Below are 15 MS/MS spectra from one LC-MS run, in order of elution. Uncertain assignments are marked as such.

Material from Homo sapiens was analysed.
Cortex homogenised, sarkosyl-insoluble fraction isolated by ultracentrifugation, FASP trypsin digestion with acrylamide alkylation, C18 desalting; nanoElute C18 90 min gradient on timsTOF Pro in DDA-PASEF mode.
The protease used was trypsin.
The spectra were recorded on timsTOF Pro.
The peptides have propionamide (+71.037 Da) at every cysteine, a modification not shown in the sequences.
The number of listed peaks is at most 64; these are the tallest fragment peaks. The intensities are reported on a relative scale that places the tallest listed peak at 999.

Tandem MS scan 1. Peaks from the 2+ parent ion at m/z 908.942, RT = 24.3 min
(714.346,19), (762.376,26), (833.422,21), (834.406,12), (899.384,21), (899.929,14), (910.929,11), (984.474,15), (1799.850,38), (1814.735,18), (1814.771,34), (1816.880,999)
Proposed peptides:
* KQQEEAQAAAAAASAESR 0.60
What each peak is: 1816.880 [p]; 762.376 [y8]; 833.422 [y9]; 714.346 [b6]; 984.474 [b9]; 899.929 [p-H2O 2+]

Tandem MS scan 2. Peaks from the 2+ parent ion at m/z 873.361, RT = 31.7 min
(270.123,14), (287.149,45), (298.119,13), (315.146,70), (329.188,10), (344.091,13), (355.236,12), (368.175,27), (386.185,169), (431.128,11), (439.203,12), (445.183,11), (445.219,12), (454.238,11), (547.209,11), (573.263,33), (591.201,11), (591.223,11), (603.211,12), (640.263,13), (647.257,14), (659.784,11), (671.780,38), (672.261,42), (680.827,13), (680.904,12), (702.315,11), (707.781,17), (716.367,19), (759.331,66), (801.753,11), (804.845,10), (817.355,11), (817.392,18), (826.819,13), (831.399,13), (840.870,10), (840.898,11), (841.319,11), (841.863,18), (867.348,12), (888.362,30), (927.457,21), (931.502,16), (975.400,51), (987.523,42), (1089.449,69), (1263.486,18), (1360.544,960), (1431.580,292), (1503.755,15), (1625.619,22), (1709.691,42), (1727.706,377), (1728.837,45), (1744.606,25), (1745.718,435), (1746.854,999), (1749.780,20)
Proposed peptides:
* QWAPCNSEGEEDGPR 0.99
Theoretical neutral mass: 1744.7111 Da | Protein: Paraneoplastic antigen-like protein 8B (PNMA8B, Q9ULN7) | Taxon: Homo sapiens | Order taken from the database: Q1-W2, E11-D12, G13-R15
What each peak is: 1360.544 [y12]; 1745.718 [p]; 1431.580 [y13]; 386.185 [b3]; 315.146 [b2]; 1089.449 [y10]; 759.331 [y7]; 975.400 [y9]; 287.149 [a2]; 672.261 [y12-NH3 2+]; 671.780 [y12-H2O 2+]; 573.263 [y5]; 888.362 [y8]; 368.175 [b3-H2O]; 1263.486 [y11]; 707.781 [y13-NH3 2+]; 298.119 [b2-NH3]; 640.263 [b5-NH3]; 841.319 [b7-NH3]; 702.315 [y6]; 329.188 [y3]

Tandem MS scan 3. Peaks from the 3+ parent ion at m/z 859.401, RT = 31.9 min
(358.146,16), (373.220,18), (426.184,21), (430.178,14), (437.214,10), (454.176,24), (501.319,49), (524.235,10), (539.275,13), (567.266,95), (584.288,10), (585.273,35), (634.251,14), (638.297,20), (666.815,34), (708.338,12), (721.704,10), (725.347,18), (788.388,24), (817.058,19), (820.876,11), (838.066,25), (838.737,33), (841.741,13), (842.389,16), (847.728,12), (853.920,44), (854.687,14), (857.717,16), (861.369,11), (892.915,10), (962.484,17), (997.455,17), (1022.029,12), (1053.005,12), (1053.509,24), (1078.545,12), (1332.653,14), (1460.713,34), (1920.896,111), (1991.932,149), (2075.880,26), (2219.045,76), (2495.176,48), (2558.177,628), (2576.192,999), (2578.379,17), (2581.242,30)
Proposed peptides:
* EPMNLASQMNKPGM[Oxidation]QESADKPTR 0.90
Theoretical neutral mass: 2575.1829 Da | Protein: Protein SCAI (SCAI, Q8N9R8) | Taxon: Homo sapiens | Order taken from the database: E1-M3, S7-N10, P12-D19, P21-R23
What each peak is: 2576.192 [p]; 1991.932 [y18]; 1920.896 [y17]; 567.266 [b5-H2O]; 2219.045 [y20]; 501.319 [y4]; 585.273 [b5]; 1460.713 [y13]; 666.815 [y12 2+]; 2075.880 [b19]; 838.066 [p-CH4SO 3+]; 454.176 [b4-H2O]; 1053.509 [y19 2+ iso1]; 638.297 [b6-H2O]; 373.220 [y3]; 358.146 [b3]; 430.178 [internal PGM[Oxidation]Q]; 1053.005 [y19 2+]

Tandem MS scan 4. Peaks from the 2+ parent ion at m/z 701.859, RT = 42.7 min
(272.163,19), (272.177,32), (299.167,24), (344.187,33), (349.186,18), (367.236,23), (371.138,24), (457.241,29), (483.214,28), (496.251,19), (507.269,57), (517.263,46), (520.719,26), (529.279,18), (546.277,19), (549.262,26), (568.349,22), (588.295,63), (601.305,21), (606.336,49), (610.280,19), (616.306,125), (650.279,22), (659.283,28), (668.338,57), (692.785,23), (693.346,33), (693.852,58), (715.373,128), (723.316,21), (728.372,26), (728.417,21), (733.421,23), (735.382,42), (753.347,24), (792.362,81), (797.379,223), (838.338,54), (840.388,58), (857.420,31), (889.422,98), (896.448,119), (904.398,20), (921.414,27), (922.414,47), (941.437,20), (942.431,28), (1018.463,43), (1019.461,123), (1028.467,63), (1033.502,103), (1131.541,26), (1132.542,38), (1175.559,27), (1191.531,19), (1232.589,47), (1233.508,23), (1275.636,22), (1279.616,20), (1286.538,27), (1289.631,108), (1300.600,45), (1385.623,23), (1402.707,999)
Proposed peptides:
* AVTLECVSAGEPR 0.99
Theoretical neutral mass: 1401.6922 Da | Protein: Basement membrane-specific heparan sulfate proteoglycan core protein (HSPG2, P98160) | Taxon: Homo sapiens | Order taken from the database: A1-V2, A9-E11, P12-R13
What each peak is: 1402.707 [p]; 715.373 [y7]; 616.306 [y6]; 889.422 [y8]; 1232.589 [y11]; 1018.463 [y9]; 693.346 [p-NH3 2+]; 1131.541 [b11]; 367.236 [b4-H2O]; 272.163 [b3]; 529.279 [y5]; 349.186 [y7-H2O 2+]

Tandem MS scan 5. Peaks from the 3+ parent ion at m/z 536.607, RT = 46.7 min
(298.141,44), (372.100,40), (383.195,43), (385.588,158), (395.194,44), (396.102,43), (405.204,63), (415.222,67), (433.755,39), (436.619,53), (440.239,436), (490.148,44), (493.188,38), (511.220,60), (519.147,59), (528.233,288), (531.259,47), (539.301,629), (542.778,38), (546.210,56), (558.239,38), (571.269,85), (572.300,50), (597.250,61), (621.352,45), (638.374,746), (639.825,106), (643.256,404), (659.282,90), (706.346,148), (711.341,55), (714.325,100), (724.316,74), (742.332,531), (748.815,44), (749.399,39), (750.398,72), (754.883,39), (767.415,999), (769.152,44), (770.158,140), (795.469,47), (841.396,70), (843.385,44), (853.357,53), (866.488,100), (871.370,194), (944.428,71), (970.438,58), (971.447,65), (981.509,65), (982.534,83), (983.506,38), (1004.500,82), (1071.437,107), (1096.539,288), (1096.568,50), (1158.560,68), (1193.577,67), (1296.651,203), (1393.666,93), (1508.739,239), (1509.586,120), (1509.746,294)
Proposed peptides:
* VPDSLDDVEVVQHR 0.99
Theoretical neutral mass: 1606.7951 Da | Protein: Spectrin beta chain, non-erythrocytic 4 (SPTBN4, Q9H254) | Taxon: Homo sapiens | Order taken from the database: D3-L5, H13-R14
What each peak is: 767.415 [y6]; 638.374 [y5]; 539.301 [y4]; 742.332 [b7]; 440.239 [y3]; 643.256 [internal PDSLDD]; 1509.746 [y13 iso1]; 528.233 [internal PDSLD]; 1096.539 [y9]; 1508.739 [y13]; 1296.651 [b12]; 706.346 [y12 2+]; 639.825 [y11-H2O 2+]; 866.488 [y7]; 1393.666 [y12-H2O]; 724.316 [b7-H2O]; 750.398 [y6-NH3]; 841.396 [b8]; 971.447 [b9 iso1]; 981.509 [y8]; 970.438 [b9]; 621.352 [y5-NH3]; 749.399 [y6-H2O]; 754.883 [y13 2+]

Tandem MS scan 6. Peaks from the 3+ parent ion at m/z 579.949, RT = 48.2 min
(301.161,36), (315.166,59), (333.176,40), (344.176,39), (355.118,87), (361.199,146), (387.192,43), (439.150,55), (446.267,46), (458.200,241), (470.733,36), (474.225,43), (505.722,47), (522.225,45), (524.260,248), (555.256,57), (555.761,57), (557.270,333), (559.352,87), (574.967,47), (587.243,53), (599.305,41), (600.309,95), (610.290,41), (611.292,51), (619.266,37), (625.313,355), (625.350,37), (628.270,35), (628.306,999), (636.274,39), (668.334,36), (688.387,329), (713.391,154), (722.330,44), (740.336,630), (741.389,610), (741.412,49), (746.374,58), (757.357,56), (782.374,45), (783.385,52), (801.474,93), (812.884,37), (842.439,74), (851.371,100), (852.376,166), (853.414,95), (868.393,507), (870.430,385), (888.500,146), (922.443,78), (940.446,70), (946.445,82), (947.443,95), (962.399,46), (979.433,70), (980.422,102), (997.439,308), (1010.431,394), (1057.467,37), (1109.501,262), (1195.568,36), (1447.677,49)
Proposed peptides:
* GREDVALEQDTYWR 0.99
Theoretical neutral mass: 1736.8118 Da | Protein: Microtubule-associated protein 1A (MAP1A, P78559) | Taxon: Homo sapiens | Order taken from the database: G1-D4, W13-R14
What each peak is: 628.306 [b6]; 740.336 [y5]; 741.389 [b7]; 868.393 [y6]; 870.430 [b8]; 625.313 [y4]; 557.270 [b5]; 997.439 [y7]; 524.260 [y3]; 458.200 [b4]; 713.391 [a7]; 361.199 [y2]; 980.422 [y7-NH3]; 851.371 [y6-NH3]; 600.309 [a6]; 853.414 [b8-NH3]; 842.439 [a8]; 979.433 [y7-H2O]; 555.761 [y8 2+]; 722.330 [y5-H2O]; 610.290 [b6-H2O]; 344.176 [y2-NH3]

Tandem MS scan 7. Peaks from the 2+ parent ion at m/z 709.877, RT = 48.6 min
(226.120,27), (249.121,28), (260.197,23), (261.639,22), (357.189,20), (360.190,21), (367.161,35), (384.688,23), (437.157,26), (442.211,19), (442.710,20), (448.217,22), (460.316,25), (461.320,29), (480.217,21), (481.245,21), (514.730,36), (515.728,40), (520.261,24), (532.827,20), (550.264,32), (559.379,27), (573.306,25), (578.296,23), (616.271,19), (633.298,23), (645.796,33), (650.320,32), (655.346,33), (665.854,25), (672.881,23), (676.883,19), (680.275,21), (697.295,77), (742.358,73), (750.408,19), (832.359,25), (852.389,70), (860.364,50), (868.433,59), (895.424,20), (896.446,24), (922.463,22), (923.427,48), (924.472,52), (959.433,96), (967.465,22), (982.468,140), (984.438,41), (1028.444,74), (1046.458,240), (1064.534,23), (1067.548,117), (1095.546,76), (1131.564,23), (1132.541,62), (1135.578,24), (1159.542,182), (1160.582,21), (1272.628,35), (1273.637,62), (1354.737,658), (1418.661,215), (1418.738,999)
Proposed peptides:
* TRYEM[Oxidation]YVSILK 0.99
Theoretical neutral mass: 1417.7275 Da | Protein: PH and SEC7 domain-containing protein 3 (PSD3, Q9NYI0) | Taxon: Homo sapiens | Order taken from the database: T1-E4
What each peak is: 1418.738 [p]; 1046.458 [b8]; 1159.542 [b9]; 982.468 [b8-CH4SO]; 959.433 [b7]; 697.295 [b5]; 1095.546 [b9-CH4SO]; 1028.444 [b8-H2O]; 860.364 [b6]; 514.730 [b8-H2O 2+]; 1272.628 [b10]; 550.264 [b4]; 559.379 [y5]; 460.316 [y4]; 832.359 [a6]; 260.197 [y2]; 633.298 [b5-CH4SO]; 680.275 [b5-NH3]; 480.217 [b7 2+]; 895.424 [b7-CH4SO]

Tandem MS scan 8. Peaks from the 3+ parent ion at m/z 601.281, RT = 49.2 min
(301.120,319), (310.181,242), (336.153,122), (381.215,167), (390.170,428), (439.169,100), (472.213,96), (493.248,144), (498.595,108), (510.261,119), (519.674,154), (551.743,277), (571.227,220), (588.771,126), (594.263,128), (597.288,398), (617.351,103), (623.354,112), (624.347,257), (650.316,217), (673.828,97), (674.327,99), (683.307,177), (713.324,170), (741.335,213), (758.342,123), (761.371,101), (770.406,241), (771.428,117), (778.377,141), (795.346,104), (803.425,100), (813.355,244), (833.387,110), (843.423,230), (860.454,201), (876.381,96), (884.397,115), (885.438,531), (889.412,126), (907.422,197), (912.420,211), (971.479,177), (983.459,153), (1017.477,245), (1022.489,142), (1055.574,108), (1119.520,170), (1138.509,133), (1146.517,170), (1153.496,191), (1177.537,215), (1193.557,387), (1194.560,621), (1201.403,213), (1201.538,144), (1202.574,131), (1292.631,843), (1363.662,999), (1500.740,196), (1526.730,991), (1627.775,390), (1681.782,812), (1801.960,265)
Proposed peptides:
* CTYAVGNHDFIEAYK 0.99
Theoretical neutral mass: 1800.8141 Da | Protein: PCI domain-containing protein 2 (PCID2, Q5JVF3) | Taxon: Homo sapiens | Order taken from the database: G6-N7, F10-I11, Y14-K15
What each peak is: 1363.662 [y12]; 1526.730 [y13]; 1292.631 [y11]; 885.438 [y7]; 597.288 [y10 2+]; 1627.775 [y14]; 1193.557 [y10]; 310.181 [y2]; 770.406 [y6]; 1119.520 [y9-NH3]; 381.215 [y3]; 1022.489 [y8]; 588.771 [y10-NH3 2+]; 510.261 [y4]; 439.169 [b3]; 674.327 [y12-NH3 2+ iso1]; 673.828 [y12-NH3 2+]

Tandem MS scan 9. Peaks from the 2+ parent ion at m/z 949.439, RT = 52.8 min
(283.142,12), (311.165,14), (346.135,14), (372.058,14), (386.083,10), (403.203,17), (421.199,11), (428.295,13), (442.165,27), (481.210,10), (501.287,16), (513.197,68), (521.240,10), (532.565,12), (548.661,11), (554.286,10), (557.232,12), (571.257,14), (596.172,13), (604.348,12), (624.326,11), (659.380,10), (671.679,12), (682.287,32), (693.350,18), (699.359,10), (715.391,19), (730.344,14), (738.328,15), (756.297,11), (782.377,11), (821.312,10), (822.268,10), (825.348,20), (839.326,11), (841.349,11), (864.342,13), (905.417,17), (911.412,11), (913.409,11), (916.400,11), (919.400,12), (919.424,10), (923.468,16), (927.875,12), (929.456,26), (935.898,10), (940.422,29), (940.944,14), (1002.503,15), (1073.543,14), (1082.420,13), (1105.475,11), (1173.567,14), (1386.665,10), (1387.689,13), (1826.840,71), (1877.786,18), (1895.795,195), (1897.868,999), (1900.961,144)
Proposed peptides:
* APGGDDPAGSAGETPGWLSR 0.90
Theoretical neutral mass: 1896.8602 Da | Protein: MFS-type transporter SLC18B1 (SLC18B1, Q6NT16) | Taxon: Homo sapiens | Order taken from the database: P2-G4, P7-S10, G12-T14, P15-R20
What each peak is: 1897.868 [p]; 1826.840 [y19]; 513.197 [b6]; 940.422 [p-H2O 2+]; 825.348 [b10]; 715.391 [y6]; 693.350 [y14 2+]; 905.417 [y19-NH3 2+]; 1002.503 [y9]; 1073.543 [y10]; 940.944 [p-NH3 2+]; 283.142 [b4]

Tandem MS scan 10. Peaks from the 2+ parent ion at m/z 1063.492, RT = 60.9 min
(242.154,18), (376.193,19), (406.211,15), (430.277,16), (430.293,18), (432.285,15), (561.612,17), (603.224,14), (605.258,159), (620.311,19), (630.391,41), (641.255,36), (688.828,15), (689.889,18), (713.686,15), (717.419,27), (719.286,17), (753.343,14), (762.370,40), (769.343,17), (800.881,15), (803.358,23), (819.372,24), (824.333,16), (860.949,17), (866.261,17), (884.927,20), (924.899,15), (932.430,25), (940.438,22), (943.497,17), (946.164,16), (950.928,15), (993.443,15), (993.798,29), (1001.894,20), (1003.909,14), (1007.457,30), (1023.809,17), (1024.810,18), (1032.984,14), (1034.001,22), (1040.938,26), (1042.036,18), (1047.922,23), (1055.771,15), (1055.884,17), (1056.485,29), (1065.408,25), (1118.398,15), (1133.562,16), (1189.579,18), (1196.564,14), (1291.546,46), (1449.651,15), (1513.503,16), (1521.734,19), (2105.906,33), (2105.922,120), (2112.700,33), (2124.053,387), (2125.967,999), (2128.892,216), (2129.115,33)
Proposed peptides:
* IFDNDPTQDEM[Oxidation]SSSLLAAR 0.90
Theoretical neutral mass: 2124.9634 Da | Protein: Kalirin (KALRN, O60229) | Taxon: Homo sapiens | Order taken from the database: I1-D3, N4-D5, P6-T7, Q8-S12, S14-L15, L16-R19
What each peak is: 2125.967 [p]; 605.258 [b5]; 630.391 [y6]; 717.419 [y7]; 803.358 [b7]; 1521.734 [y14]; 376.193 [b3]; 430.277 [y4]; 924.899 [y17-NH3 2+]

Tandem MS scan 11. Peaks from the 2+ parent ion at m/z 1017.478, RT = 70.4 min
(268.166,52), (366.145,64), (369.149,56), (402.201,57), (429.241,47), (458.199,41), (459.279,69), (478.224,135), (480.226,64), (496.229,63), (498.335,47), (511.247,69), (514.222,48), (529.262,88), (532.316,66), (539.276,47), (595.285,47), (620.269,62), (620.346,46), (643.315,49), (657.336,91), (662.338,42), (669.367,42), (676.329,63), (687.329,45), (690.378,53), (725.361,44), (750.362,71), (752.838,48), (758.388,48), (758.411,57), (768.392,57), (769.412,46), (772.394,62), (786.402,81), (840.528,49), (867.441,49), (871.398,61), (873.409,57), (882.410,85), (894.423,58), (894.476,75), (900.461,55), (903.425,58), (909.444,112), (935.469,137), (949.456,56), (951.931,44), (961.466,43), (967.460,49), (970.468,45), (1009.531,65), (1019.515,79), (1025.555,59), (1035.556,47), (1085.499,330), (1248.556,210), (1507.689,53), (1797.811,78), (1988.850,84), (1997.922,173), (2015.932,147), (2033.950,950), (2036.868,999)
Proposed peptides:
* TQALDGTVYDVM[Oxidation]FVSTDR 0.90
Theoretical neutral mass: 2032.9412 Da | Protein: Semaphorin-4D (SEMA4D, Q92854) | Taxon: Homo sapiens | Order taken from the database: T1-D5, G6-T7, M12-V14, S15-R18
What each peak is: 2033.950 [p]; 1085.499 [y9]; 1248.556 [y10]; 478.224 [y4]; 529.262 [b5]; 786.402 [b8]; 511.247 [b5-H2O]; 871.398 [y7]; 894.423 [y16-NH3 2+]; 768.392 [b8-H2O]; 949.456 [b9]; 687.329 [b7]; 970.468 [y8]

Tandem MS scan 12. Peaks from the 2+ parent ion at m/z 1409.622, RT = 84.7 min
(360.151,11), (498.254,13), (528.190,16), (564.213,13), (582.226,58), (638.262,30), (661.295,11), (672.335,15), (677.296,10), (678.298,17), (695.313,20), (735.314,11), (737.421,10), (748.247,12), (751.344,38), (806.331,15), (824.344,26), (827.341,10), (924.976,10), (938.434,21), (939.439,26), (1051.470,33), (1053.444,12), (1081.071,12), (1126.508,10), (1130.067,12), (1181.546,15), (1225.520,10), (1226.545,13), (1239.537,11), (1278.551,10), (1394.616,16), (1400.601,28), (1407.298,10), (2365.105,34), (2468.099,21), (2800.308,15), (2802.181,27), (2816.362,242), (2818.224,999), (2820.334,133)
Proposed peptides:
* YDATMIEINPM[Oxidation]VEDSDGAVLCMDAK 0.90
Theoretical neutral mass: 2817.2217 Da | Protein: Succinate--CoA ligase [ADP-forming] subunit beta, mitochondrial (SUCLA2, Q9P2R7) | Taxon: Homo sapiens | Order taken from the database: Y1-M5, I8-N9, P10-V12, E13-V19, C21-K25
What each peak is: 2818.224 [p]; 582.226 [b5]; 751.344 [y6]; 1051.470 [b9]; 638.262 [y5]; 1400.601 [p-H2O 2+]; 824.344 [b7]; 695.313 [b6]; 1394.616 [b12]; 806.331 [b7-H2O]; 564.213 [b5-H2O]; 1226.545 [y22-NH3 2+]; 1053.444 [y19-H2O 2+]; 677.296 [b6-H2O]; 827.341 [y15-NH3 2+]; 1278.551 [b11-NH3]

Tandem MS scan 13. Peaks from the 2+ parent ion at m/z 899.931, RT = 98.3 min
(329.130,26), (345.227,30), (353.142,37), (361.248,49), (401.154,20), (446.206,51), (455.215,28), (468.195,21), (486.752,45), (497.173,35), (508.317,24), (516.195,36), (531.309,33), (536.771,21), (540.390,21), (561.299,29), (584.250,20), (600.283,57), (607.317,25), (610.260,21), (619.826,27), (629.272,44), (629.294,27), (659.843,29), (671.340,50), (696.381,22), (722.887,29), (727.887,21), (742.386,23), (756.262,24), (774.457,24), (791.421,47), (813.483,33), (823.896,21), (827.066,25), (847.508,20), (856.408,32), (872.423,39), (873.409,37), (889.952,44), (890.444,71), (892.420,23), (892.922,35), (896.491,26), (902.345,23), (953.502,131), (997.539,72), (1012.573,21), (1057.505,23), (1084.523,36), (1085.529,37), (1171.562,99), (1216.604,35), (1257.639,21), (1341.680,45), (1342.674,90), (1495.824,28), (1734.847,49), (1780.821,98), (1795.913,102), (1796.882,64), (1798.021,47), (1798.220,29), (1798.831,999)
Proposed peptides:
* [Gln->pyro-Glu]-QTELEM[Oxidation]ADLNFFTLK 0.90
Theoretical neutral mass: 1797.8495 Da | Protein: Adenylate cyclase type 1 (ADCY1, Q08828) | Taxon: Homo sapiens | Order taken from the database: Q1-L4, M6-A7, D8-F11, T13-K15
What each peak is: 997.539 [y8]; 361.248 [y3]; 455.215 [b4]; 508.317 [y4]; 584.250 [b5]

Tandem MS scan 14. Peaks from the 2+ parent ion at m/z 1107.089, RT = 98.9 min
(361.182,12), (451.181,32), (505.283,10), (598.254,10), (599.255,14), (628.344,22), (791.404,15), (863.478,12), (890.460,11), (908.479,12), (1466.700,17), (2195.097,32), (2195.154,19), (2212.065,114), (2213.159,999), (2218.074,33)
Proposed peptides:
* LGANSGLHIIIFDEIDAICK 0.60
What each peak is: 2213.159 [p]; 863.478 [b9]; 890.460 [b17 2+]; 505.283 [y4]

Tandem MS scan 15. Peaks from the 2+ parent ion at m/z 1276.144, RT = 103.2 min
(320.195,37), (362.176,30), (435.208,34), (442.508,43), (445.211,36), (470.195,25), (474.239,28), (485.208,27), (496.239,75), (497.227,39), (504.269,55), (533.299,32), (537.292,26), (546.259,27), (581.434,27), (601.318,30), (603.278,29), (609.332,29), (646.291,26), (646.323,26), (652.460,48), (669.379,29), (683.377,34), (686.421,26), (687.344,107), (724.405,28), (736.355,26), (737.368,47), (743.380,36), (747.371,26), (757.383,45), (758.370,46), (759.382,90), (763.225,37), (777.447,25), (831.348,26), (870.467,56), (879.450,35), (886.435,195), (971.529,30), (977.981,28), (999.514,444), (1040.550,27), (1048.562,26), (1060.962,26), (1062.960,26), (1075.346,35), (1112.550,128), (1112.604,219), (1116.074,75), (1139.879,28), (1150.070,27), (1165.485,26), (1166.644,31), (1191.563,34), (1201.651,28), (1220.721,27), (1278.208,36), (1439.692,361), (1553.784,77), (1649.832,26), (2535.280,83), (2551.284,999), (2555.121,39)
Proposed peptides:
* IEMAELAQILPTEENFLLCFR 0.90
Theoretical neutral mass: 2550.2862 Da | Protein: Calretinin (CALB2, P22676) | Taxon: Homo sapiens | Order taken from the database: I1-A4, E5-L6, P11-E13, E14-L18, C19-R21
What each peak is: 2551.284 [p]; 999.514 [b9]; 1439.692 [y11]; 1112.604 [b10]; 886.435 [b8]; 1112.550 [y8]; 687.344 [b6]; 496.239 [y3]; 758.370 [b7]; 445.211 [b4]; 435.208 [internal LCF]